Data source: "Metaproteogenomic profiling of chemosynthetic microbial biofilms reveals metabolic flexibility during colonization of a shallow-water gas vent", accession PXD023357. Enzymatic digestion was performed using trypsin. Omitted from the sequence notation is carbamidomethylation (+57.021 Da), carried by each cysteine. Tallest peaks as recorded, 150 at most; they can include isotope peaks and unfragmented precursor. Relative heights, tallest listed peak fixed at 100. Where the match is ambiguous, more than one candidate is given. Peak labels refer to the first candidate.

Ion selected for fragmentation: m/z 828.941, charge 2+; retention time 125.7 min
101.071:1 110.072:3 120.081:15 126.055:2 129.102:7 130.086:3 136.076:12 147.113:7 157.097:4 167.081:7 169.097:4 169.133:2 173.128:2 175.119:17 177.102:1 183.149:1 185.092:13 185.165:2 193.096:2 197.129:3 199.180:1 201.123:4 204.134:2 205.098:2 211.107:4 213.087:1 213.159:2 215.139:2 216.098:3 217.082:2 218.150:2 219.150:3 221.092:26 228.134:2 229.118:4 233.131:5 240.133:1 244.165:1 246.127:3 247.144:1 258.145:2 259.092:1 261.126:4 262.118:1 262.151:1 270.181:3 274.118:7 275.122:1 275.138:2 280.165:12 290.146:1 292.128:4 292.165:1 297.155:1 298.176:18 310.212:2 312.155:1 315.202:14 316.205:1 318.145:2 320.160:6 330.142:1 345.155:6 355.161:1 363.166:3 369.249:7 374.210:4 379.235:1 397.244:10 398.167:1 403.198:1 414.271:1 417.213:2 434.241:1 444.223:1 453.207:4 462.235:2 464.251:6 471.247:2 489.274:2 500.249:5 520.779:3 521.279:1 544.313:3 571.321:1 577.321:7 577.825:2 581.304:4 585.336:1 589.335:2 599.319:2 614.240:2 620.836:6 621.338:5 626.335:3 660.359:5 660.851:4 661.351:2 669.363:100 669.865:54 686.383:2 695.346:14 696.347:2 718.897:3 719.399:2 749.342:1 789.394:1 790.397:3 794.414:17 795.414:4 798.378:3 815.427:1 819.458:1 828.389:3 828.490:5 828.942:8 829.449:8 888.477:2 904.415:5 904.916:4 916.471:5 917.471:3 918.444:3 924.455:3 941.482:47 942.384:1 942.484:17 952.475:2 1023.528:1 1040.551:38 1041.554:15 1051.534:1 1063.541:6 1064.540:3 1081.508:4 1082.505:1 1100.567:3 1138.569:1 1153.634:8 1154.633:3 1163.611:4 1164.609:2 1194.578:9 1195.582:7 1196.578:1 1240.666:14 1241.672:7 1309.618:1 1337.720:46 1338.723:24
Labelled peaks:
ion	m/z
immonium F	120.08
GV-CO internal	129.10
immonium Y	136.08
GV internal	157.10
PS-H2O internal	167.08
VP-CO internal	169.13
SI-CO internal	173.13
y1	175.12
PS internal	185.09
IV-CO internal	185.17
a2	193.10
VP internal	197.13
SI internal	201.12
IV internal	213.16
VF-CO internal	219.15
b2	221.09
VF internal	247.14
PSI-H2O internal	280.17
y2	290.15
a3	292.17
PSI internal	298.18
b3	320.16
VPSI internal	397.24
b4	417.21
y3	453.21
y7-H2O^2+	462.24
y7^2+	471.25
y8^2+	520.78
y8^2+ isotope	521.28
PSIVF internal	544.31
y9^2+	577.32
y9^2+ isotope	577.83
y4	581.30
b6-H2O	599.32
y10^2+	620.84
y10^2+ isotope	621.34
y11-H2O^2+	660.36
y11-NH3^2+	660.85
y11-NH3^2+ isotope	661.35
y11^2+	669.36
y11^2+ isotope	669.87
y5	695.35
y5 isotope	696.35
y12^2+	718.90
y12^2+ isotope	719.40
y6	794.41
y6 isotope	795.41
p^2+	828.94
p^2+ isotope	829.45
y7-NH3	924.46
y7	941.48
y7 isotope	942.48
y8-NH3	1023.53
y8	1040.55
y8 isotope	1041.55
y9	1153.63
y9 isotope	1154.63
y10	1240.67
y10 isotope	1241.67
y11	1337.72
y11 isotope	1338.72
Peptide: YGVPSIVFVNKYDR [near certain]
Cleavages seen: 12 of 13
Neutral mass: 1655.867 Da
Order not fixed by the main ion series: Y1-G2